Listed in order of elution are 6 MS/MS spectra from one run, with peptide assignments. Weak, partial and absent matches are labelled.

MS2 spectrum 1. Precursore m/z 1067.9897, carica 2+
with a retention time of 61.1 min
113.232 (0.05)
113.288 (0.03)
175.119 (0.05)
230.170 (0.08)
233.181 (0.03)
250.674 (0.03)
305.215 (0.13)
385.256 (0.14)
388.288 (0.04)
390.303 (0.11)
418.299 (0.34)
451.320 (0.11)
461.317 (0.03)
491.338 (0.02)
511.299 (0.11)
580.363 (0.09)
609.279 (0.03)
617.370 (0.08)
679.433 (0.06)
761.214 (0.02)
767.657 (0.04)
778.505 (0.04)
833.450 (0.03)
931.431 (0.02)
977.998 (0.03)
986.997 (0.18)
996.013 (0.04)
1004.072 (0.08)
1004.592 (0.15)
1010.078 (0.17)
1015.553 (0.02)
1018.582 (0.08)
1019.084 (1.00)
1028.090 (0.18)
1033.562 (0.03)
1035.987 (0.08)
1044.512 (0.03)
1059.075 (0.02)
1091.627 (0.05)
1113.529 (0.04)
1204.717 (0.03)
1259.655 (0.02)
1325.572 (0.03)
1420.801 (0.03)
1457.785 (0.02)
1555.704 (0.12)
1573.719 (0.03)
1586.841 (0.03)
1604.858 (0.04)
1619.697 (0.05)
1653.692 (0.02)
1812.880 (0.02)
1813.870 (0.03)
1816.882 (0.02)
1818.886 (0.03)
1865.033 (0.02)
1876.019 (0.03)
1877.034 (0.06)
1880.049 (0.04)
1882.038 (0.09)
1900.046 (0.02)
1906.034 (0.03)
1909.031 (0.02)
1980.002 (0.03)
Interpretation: [+304.2071]-LPSSSSEM[+15.9949]GSQDGS[+79.9663]PLR
ID confidence: very likely, 90%
Close rivals: nothing close
Precursor error: +3.5 ppm; Share of listed intensity explained: 22%; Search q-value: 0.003
Identified fragments:
113.232 (0.05) <n/a>
113.288 (0.03) <n/a>
175.119 (0.05) <y1>
230.170 (0.08) <n/a>
233.181 (0.03) <n/a>
250.674 (0.03) <n/a>
305.215 (0.13) <whole tag>
385.256 (0.14) <y3>
388.288 (0.04) <n/a>
390.303 (0.11) <a1>
418.299 (0.34) <b1>
451.320 (0.11) <n/a>
461.317 (0.03) <n/a>
491.338 (0.02) <n/a>
511.299 (0.11) <y5-H3PO4>
580.363 (0.09) <n/a>
609.279 (0.03) <y5>
617.370 (0.08) <n/a>
679.433 (0.06) <n/a>
761.214 (0.02) <n/a>
767.657 (0.04) <n/a>
778.505 (0.04) <n/a>
833.450 (0.03) <n/a>
931.431 (0.02) <n/a>
977.998 (0.03) <n/a>
986.997 (0.18) <n/a>
996.013 (0.04) <n/a>
1004.072 (0.08) <n/a>
1004.592 (0.15) <n/a>
1010.078 (0.17) <n/a>
1015.553 (0.02) <n/a>
1018.582 (0.08) <n/a>
1019.084 (1.00) <n/a>
1028.090 (0.18) <n/a>
1033.562 (0.03) <n/a>
1035.987 (0.08) <prec-CH4SO++>
1044.512 (0.03) <n/a>
1059.075 (0.02) <n/a>
1091.627 (0.05) <n/a>
1113.529 (0.04) <n/a>
1204.717 (0.03) <n/a>
1259.655 (0.02) <n/a>
1325.572 (0.03) <n/a>
1420.801 (0.03) <n/a>
1457.785 (0.02) <n/a>
1555.704 (0.12) <n/a>
1573.719 (0.03) <n/a>
1586.841 (0.03) <n/a>
1604.858 (0.04) <n/a>
1619.697 (0.05) <y16-H3PO4>
1653.692 (0.02) <n/a>
1812.880 (0.02) <n/a>
1813.870 (0.03) <n/a>
1816.882 (0.02) <n/a>
1818.886 (0.03) <n/a>
1865.033 (0.02) <n/a>
1876.019 (0.03) <n/a>
1877.034 (0.06) <n/a>
1880.049 (0.04) <n/a>
1882.038 (0.09) <n/a>
1900.046 (0.02) <n/a>
1906.034 (0.03) <n/a>
1909.031 (0.02) <n/a>
1980.002 (0.03) <n/a>

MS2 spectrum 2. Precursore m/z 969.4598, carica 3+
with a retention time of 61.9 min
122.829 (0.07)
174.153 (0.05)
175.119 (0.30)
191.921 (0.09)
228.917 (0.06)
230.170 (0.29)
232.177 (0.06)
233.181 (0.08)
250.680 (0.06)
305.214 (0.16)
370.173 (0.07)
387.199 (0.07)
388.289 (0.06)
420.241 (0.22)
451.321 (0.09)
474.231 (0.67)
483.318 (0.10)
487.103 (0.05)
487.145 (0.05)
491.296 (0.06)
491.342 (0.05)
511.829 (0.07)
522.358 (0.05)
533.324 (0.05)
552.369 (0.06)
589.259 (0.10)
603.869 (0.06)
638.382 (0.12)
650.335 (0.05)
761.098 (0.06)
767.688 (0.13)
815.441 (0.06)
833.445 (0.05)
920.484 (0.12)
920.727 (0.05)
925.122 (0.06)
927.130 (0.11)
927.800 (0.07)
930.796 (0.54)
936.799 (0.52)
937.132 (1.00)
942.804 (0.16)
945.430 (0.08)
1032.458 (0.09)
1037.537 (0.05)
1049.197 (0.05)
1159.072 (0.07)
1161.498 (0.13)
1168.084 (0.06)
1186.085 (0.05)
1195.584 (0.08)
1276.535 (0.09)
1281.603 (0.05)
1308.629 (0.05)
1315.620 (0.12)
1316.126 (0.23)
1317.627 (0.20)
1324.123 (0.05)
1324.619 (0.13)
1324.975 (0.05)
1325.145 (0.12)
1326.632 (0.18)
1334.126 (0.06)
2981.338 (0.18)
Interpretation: [+304.2071]-DLK[+304.2071]GPSS[+79.9663]QEDESGGLEDSPDR
ID confidence: very likely, 90%
Close rivals: [+304.2071]-DLK[+304.2071]GPS[+79.9663]SQEDESGGLEDSPDR - long shot, 5%
Precursor error: +3.4 ppm; Share of listed intensity explained: 50%; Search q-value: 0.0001
Identified fragments under the best match:
122.829 (0.07) <n/a>
174.153 (0.05) <n/a>
175.119 (0.30) <y1>
191.921 (0.09) <n/a>
228.917 (0.06) <n/a>
230.170 (0.29) <n/a>
232.177 (0.06) <n/a>
233.181 (0.08) <n/a>
250.680 (0.06) <n/a>
305.214 (0.16) <whole tag>
370.173 (0.07) <y3-NH3>
387.199 (0.07) <y3>
388.289 (0.06) <n/a>
420.241 (0.22) <b1>
451.321 (0.09) <n/a>
474.231 (0.67) <y4>
483.318 (0.10) <b3++>
487.103 (0.05) <n/a>
487.145 (0.05) <n/a>
491.296 (0.06) <n/a>
491.342 (0.05) <n/a>
511.829 (0.07) <b4++>
522.358 (0.05) <n/a>
533.324 (0.05) <b2>
552.369 (0.06) <n/a>
589.259 (0.10) <y5>
603.869 (0.06) <b6++>
638.382 (0.12) <b7-H3PO4++>
650.335 (0.05) <n/a>
761.098 (0.06) <n/a>
767.688 (0.13) <n/a>
815.441 (0.06) <n/a>
833.445 (0.05) <n/a>
920.484 (0.12) <n/a>
920.727 (0.05) <n/a>
925.122 (0.06) <n/a>
927.130 (0.11) <n/a>
927.800 (0.07) <n/a>
930.796 (0.54) <n/a>
936.799 (0.52) <prec-H3PO4+++>
937.132 (1.00) <prec-H3PO4+++ 13C>
942.804 (0.16) <n/a>
945.430 (0.08) <y9>
1032.458 (0.09) <y10>
1037.537 (0.05) <n/a>
1049.197 (0.05) <n/a>
1159.072 (0.07) <n/a>
1161.498 (0.13) <y11>
1168.084 (0.06) <b17-H3PO4++>
1186.085 (0.05) <n/a>
1195.584 (0.08) <n/a>
1276.535 (0.09) <y12>
1281.603 (0.05) <n/a>
1308.629 (0.05) <n/a>
1315.620 (0.12) <n/a>
1316.126 (0.23) <n/a>
1317.627 (0.20) <b20-H3PO4++>
1324.123 (0.05) <n/a>
1324.619 (0.13) <n/a>
1324.975 (0.05) <n/a>
1325.145 (0.12) <n/a>
1326.632 (0.18) <n/a>
1334.126 (0.06) <n/a>
2981.338 (0.18) <n/a>

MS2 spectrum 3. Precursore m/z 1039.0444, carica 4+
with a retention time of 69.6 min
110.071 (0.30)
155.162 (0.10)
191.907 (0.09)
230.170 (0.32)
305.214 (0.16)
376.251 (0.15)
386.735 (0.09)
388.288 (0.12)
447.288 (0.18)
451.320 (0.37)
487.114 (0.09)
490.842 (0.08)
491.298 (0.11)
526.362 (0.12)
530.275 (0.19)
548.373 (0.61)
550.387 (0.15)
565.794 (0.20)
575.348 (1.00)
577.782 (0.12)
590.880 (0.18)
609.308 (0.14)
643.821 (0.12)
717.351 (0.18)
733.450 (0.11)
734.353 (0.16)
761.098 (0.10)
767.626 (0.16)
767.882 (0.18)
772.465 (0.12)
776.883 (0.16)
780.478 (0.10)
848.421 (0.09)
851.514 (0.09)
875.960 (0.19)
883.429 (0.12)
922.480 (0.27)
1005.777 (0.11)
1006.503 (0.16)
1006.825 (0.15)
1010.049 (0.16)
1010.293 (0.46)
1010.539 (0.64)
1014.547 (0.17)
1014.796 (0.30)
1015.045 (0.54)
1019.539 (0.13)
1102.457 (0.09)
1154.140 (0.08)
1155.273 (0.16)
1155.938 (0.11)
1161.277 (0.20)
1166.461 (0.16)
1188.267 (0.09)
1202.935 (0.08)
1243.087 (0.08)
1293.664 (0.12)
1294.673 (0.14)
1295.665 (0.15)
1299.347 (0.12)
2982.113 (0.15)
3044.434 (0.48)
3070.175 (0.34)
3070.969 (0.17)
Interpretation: [+304.2071]-AAQPPT[+79.9663]ETAESSQAEEEK[+304.2071]DAVDEAK[+304.2071]PK[+304.2071]
ID confidence: toss-up, 45%
Close rivals: [+304.2071]-AAQPPTET[+79.9663]AESSQAEEEK[+304.2071]DAVDEAK[+304.2071]PK[+304.2071] - long shot, 20%; [+304.2071]-AAQPPTETAES[+79.9663]SQAEEEK[+304.2071]DAVDEAK[+304.2071]PK[+304.2071] - long shot, 15%; [+304.2071]-AAQPPTETAESS[+79.9663]QAEEEK[+304.2071]DAVDEAK[+304.2071]PK[+304.2071] - long shot, 10%
Identified fragments under the best match:
110.071 (0.30) <n/a>
155.162 (0.10) <n/a>
191.907 (0.09) <n/a>
230.170 (0.32) <n/a>
305.214 (0.16) <whole tag>
376.251 (0.15) <b1>
386.735 (0.09) <n/a>
388.288 (0.12) <n/a>
447.288 (0.18) <b2>
451.320 (0.37) <y1>
487.114 (0.09) <n/a>
490.842 (0.08) <y3++>
491.298 (0.11) <n/a>
526.362 (0.12) <y4++>
530.275 (0.19) <n/a>
548.373 (0.61) <y2>
550.387 (0.15) <n/a>
565.794 (0.20) <n/a>
575.348 (1.00) <b3>
577.782 (0.12) <n/a>
590.880 (0.18) <y5++>
609.308 (0.14) <n/a>
643.821 (0.12) <n/a>
717.351 (0.18) <n/a>
733.450 (0.11) <y8++>
734.353 (0.16) <n/a>
761.098 (0.10) <n/a>
767.626 (0.16) <n/a>
767.882 (0.18) <n/a>
772.465 (0.12) <n/a>
776.883 (0.16) <n/a>
780.478 (0.10) <n/a>
848.421 (0.09) <n/a>
851.514 (0.09) <n/a>
875.960 (0.19) <n/a>
883.429 (0.12) <n/a>
922.480 (0.27) <n/a>
1005.777 (0.11) <n/a>
1006.503 (0.16) <n/a>
1006.825 (0.15) <n/a>
1010.049 (0.16) <n/a>
1010.293 (0.46) <n/a>
1010.539 (0.64) <n/a>
1014.547 (0.17) <prec-H3PO4++++>
1014.796 (0.30) <prec-H3PO4++++ 13C>
1015.045 (0.54) <prec-H3PO4++++ 13C2>
1019.539 (0.13) <n/a>
1102.457 (0.09) <n/a>
1154.140 (0.08) <n/a>
1155.273 (0.16) <n/a>
1155.938 (0.11) <n/a>
1161.277 (0.20) <n/a>
1166.461 (0.16) <n/a>
1188.267 (0.09) <n/a>
1202.935 (0.08) <n/a>
1243.087 (0.08) <n/a>
1293.664 (0.12) <n/a>
1294.673 (0.14) <n/a>
1295.665 (0.15) <n/a>
1299.347 (0.12) <n/a>
2982.113 (0.15) <n/a>
3044.434 (0.48) <n/a>
3070.175 (0.34) <n/a>
3070.969 (0.17) <n/a>

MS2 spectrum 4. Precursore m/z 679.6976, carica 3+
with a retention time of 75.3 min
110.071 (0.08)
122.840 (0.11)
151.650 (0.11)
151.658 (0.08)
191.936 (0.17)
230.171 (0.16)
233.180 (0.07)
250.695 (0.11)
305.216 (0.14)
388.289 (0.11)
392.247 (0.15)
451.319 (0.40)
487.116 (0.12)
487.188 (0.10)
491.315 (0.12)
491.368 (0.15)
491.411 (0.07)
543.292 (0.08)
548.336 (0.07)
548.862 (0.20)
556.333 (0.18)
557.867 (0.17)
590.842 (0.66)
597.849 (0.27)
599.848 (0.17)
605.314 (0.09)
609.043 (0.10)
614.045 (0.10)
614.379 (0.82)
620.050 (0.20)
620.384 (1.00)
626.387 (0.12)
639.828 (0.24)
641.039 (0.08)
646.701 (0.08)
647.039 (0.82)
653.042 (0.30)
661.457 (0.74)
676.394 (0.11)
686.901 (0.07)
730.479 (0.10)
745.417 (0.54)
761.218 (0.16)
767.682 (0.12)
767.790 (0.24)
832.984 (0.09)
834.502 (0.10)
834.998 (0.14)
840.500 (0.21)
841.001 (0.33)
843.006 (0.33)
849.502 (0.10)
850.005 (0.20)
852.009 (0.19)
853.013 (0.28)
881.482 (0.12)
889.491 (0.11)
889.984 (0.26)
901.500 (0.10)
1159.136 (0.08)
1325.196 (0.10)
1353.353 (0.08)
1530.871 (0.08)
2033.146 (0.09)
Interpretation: [+304.2071]-SVGQS[+79.9663]PLRS[+79.9663]PLK[+304.2071]
ID confidence: near certain, 99%
Close rivals: nothing close
Precursor error: -0.4 ppm; Share of listed intensity explained: 32%; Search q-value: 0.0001
Identified fragments:
110.071 (0.08) <n/a>
122.840 (0.11) <n/a>
151.650 (0.11) <n/a>
151.658 (0.08) <n/a>
191.936 (0.17) <n/a>
230.171 (0.16) <n/a>
233.180 (0.07) <n/a>
250.695 (0.11) <n/a>
305.216 (0.14) <whole tag>
388.289 (0.11) <n/a>
392.247 (0.15) <b1>
451.319 (0.40) <y1>
487.116 (0.12) <n/a>
487.188 (0.10) <n/a>
491.315 (0.12) <b2>
491.368 (0.15) <n/a>
491.411 (0.07) <n/a>
543.292 (0.08) <n/a>
548.336 (0.07) <b3>
548.862 (0.20) <y7-H3PO4++>
556.333 (0.18) <b8-H3PO4++>
557.867 (0.17) <n/a>
590.842 (0.66) <n/a>
597.849 (0.27) <y7++>
599.848 (0.17) <n/a>
605.314 (0.09) <b8++>
609.043 (0.10) <n/a>
614.045 (0.10) <n/a>
614.379 (0.82) <n/a>
620.050 (0.20) <n/a>
620.384 (1.00) <n/a>
626.387 (0.12) <n/a>
639.828 (0.24) <b9-H3PO4++>
641.039 (0.08) <n/a>
646.701 (0.08) <n/a>
647.039 (0.82) <prec-H3PO4+++>
653.042 (0.30) <n/a>
661.457 (0.74) <y3>
676.394 (0.11) <b4>
686.901 (0.07) <n/a>
730.479 (0.10) <y4-H3PO4>
745.417 (0.54) <b5-H3PO4>
761.218 (0.16) <n/a>
767.682 (0.12) <n/a>
767.790 (0.24) <n/a>
832.984 (0.09) <n/a>
834.502 (0.10) <n/a>
834.998 (0.14) <n/a>
840.500 (0.21) <n/a>
841.001 (0.33) <n/a>
843.006 (0.33) <n/a>
849.502 (0.10) <n/a>
850.005 (0.20) <n/a>
852.009 (0.19) <n/a>
853.013 (0.28) <n/a>
881.482 (0.12) <n/a>
889.491 (0.11) <n/a>
889.984 (0.26) <n/a>
901.500 (0.10) <n/a>
1159.136 (0.08) <n/a>
1325.196 (0.10) <n/a>
1353.353 (0.08) <n/a>
1530.871 (0.08) <n/a>
2033.146 (0.09) <n/a>

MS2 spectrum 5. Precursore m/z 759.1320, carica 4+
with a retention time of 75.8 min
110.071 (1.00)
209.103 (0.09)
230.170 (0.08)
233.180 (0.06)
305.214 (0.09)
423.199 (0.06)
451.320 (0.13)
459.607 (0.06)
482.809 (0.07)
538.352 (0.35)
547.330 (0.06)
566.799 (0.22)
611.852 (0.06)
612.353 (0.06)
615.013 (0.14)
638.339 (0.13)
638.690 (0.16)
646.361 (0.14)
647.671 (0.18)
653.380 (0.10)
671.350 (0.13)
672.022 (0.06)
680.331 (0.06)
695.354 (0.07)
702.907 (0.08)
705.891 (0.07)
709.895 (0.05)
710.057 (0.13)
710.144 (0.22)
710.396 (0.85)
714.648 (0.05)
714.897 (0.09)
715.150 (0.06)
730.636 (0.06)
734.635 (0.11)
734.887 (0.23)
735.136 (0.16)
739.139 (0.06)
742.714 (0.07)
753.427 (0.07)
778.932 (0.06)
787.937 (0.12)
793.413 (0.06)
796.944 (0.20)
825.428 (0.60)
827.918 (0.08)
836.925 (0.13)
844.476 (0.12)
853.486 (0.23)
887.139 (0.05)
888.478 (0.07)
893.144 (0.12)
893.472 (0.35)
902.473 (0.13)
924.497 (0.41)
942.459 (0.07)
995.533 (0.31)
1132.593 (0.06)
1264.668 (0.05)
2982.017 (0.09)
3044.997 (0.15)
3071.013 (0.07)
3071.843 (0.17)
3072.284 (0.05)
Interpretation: [+304.2071]-S[+79.9663]AK[+304.2071]SEES[+79.9663]LTSLHAVDGDSK[+304.2071]
ID confidence: toss-up, 60%
Close rivals: [+304.2071]-SAK[+304.2071]S[+79.9663]EES[+79.9663]LTSLHAVDGDSK[+304.2071] - long shot, 30%
Identified fragments under the best match:
110.071 (1.00) <immonium H>
209.103 (0.09) <int. HA>
230.170 (0.08) <n/a>
233.180 (0.06) <n/a>
305.214 (0.09) <whole tag>
423.199 (0.06) <int. HAVD>
451.320 (0.13) <y1>
459.607 (0.06) <n/a>
482.809 (0.07) <b4-H3PO4++>
538.352 (0.35) <y2>
547.330 (0.06) <b5-H3PO4++>
566.799 (0.22) <y8++>
611.852 (0.06) <b6-H3PO4++>
612.353 (0.06) <b6-H3PO4++ 13C>
615.013 (0.14) <n/a>
638.339 (0.13) <n/a>
638.690 (0.16) <n/a>
646.361 (0.14) <n/a>
647.671 (0.18) <n/a>
653.380 (0.10) <y3>
671.350 (0.13) <n/a>
672.022 (0.06) <n/a>
680.331 (0.06) <b12+++>
695.354 (0.07) <b7-H3PO4++>
702.907 (0.08) <n/a>
705.891 (0.07) <n/a>
709.895 (0.05) <n/a>
710.057 (0.13) <n/a>
710.144 (0.22) <n/a>
710.396 (0.85) <y4>
714.648 (0.05) <n/a>
714.897 (0.09) <n/a>
715.150 (0.06) <n/a>
730.636 (0.06) <n/a>
734.635 (0.11) <prec-H3PO4++++>
734.887 (0.23) <prec-H3PO4++++ 13C>
735.136 (0.16) <prec-H3PO4++++ 13C2>
739.139 (0.06) <n/a>
742.714 (0.07) <n/a>
753.427 (0.07) <n/a>
778.932 (0.06) <n/a>
787.937 (0.12) <n/a>
793.413 (0.06) <n/a>
796.944 (0.20) <n/a>
825.428 (0.60) <y5>
827.918 (0.08) <n/a>
836.925 (0.13) <n/a>
844.476 (0.12) <n/a>
853.486 (0.23) <n/a>
887.139 (0.05) <n/a>
888.478 (0.07) <n/a>
893.144 (0.12) <n/a>
893.472 (0.35) <n/a>
902.473 (0.13) <b11-H3PO4++>
924.497 (0.41) <y6>
942.459 (0.07) <b11-H2O++>
995.533 (0.31) <y7>
1132.593 (0.06) <y8>
1264.668 (0.05) <n/a>
2982.017 (0.09) <n/a>
3044.997 (0.15) <n/a>
3071.013 (0.07) <n/a>
3071.843 (0.17) <n/a>
3072.284 (0.05) <n/a>

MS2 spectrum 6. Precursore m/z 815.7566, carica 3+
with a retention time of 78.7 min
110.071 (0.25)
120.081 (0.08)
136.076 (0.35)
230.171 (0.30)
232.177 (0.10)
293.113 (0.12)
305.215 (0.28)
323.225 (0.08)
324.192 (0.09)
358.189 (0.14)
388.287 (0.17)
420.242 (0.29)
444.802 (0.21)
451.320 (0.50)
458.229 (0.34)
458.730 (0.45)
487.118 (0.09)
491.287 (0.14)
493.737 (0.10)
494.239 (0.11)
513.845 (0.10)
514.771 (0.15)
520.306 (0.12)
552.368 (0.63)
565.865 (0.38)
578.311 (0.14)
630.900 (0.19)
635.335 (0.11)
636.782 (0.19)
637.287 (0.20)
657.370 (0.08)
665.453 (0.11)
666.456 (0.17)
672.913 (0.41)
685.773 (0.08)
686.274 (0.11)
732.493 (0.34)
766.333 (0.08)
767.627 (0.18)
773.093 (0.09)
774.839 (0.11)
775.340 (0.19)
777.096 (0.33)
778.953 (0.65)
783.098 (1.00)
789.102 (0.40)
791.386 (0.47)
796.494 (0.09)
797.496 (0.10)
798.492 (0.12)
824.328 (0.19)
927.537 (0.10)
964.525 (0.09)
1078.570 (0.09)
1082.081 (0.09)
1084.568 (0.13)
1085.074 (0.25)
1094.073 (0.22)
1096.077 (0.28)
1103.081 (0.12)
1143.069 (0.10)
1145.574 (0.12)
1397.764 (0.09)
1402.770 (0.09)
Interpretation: [+304.2071]-DASGSS[+79.9663]PDVDLERPLAK[+304.2071]
ID confidence: very likely, 85%
Close rivals: [+304.2071]-DASGS[+79.9663]SPDVDLERPLAK[+304.2071] - long shot, 15%
Precursor error: +1.4 ppm; Share of listed intensity explained: 36%; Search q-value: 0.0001
Identified fragments under the best match:
110.071 (0.25) <n/a>
120.081 (0.08) <n/a>
136.076 (0.35) <n/a>
230.171 (0.30) <n/a>
232.177 (0.10) <n/a>
293.113 (0.12) <n/a>
305.215 (0.28) <whole tag>
323.225 (0.08) <n/a>
324.192 (0.09) <n/a>
358.189 (0.14) <n/a>
388.287 (0.17) <n/a>
420.242 (0.29) <b1>
444.802 (0.21) <y5++>
451.320 (0.50) <y1>
458.229 (0.34) <n/a>
458.730 (0.45) <n/a>
487.118 (0.09) <n/a>
491.287 (0.14) <n/a>
493.737 (0.10) <n/a>
494.239 (0.11) <n/a>
513.845 (0.10) <n/a>
514.771 (0.15) <n/a>
520.306 (0.12) <n/a>
552.368 (0.63) <n/a>
565.865 (0.38) <y7++>
578.311 (0.14) <b3>
630.900 (0.19) <n/a>
635.335 (0.11) <b4>
636.782 (0.19) <n/a>
637.287 (0.20) <n/a>
657.370 (0.08) <n/a>
665.453 (0.11) <n/a>
666.456 (0.17) <n/a>
672.913 (0.41) <y9++>
685.773 (0.08) <n/a>
686.274 (0.11) <n/a>
732.493 (0.34) <y4>
766.333 (0.08) <n/a>
767.627 (0.18) <n/a>
773.093 (0.09) <n/a>
774.839 (0.11) <n/a>
775.340 (0.19) <n/a>
777.096 (0.33) <n/a>
778.953 (0.65) <y11++>
783.098 (1.00) <prec-H3PO4+++>
789.102 (0.40) <n/a>
791.386 (0.47) <b6-H3PO4>
796.494 (0.09) <n/a>
797.496 (0.10) <n/a>
798.492 (0.12) <n/a>
824.328 (0.19) <n/a>
927.537 (0.10) <n/a>
964.525 (0.09) <y16-H3PO4++>
1078.570 (0.09) <n/a>
1082.081 (0.09) <n/a>
1084.568 (0.13) <n/a>
1085.074 (0.25) <n/a>
1094.073 (0.22) <n/a>
1096.077 (0.28) <n/a>
1103.081 (0.12) <n/a>
1143.069 (0.10) <n/a>
1145.574 (0.12) <n/a>
1397.764 (0.09) <n/a>
1402.770 (0.09) <n/a>

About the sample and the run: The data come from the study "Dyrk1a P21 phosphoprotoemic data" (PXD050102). Sample species: Mus musculus. Conditions of this sample: material: whole brain; time: postnatal day 21; extract: phosphopeptide immunoaffinity enrichment. Proteins were digested with trypsin. Fragmentation by HCD; spectra measured on Orbitrap Fusion.